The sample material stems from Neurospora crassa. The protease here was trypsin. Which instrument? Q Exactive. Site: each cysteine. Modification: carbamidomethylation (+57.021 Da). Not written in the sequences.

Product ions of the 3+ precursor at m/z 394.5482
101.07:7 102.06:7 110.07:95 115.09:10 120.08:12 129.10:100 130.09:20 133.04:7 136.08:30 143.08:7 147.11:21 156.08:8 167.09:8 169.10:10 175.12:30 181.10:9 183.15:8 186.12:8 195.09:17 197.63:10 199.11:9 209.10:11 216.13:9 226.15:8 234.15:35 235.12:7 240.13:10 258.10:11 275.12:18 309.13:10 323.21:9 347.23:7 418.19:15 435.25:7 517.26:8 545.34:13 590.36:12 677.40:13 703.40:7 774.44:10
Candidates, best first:
#1 VNGHASAPTISK, 99%
Chemical formula: C50H84N16O17
Calculated monoisotopic mass: 1180.6200 Da
Precursor error: +2.3 ppm
Share of listed intensity explained: 54%
Bonds covered: 6 of 11
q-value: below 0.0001
Protein's organism: Neurospora crassa
Observed mass: 1180.623 Da
Order not shown by the fragments: V1-H4, S6-A7, P8-T9
Annotated peaks:
- 147.11: y1
- 234.15: y2
- 347.23: y3
- 545.34: y5
- 703.40: y7
- 774.44: y8
- 129.10: y1-H2O
- 130.09: y1-NH3
- 216.13: y2-H2O
- 275.12: b6-NH3++
- 186.12: a2
- 309.13: internal NGH
- 110.07: imm. H